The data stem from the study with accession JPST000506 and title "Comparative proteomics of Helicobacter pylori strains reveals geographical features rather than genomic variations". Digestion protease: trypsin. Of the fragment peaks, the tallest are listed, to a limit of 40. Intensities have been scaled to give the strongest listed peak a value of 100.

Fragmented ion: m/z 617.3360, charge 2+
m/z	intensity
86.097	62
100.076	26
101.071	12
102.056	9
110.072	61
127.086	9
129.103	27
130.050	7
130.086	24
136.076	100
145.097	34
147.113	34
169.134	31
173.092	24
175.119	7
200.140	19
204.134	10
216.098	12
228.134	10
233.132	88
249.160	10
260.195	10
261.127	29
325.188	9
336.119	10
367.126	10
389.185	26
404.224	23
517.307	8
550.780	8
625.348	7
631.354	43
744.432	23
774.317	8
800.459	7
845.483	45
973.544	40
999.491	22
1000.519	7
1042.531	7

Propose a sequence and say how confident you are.
M(ox)LQTINLTQR
Posterior probability: 0.99

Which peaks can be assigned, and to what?
mz,ion
175.119,y1+ +R
404.224,y3+ +TQ
517.307,y4+ +L
631.354,y5+ +N
744.432,y6+ +I
845.483,y7+ +T
973.544,y8+ +Q
261.127,b2+ +M(ox)L
389.185,b3+ +Q
325.188,b3-CH4SO+
1042.531,b9-NH3+
233.132,a2+
200.140,int(IN-CO)
228.134,int(IN)
86.097,immonium L/I
101.071,immonium Q

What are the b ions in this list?
b2 and b3.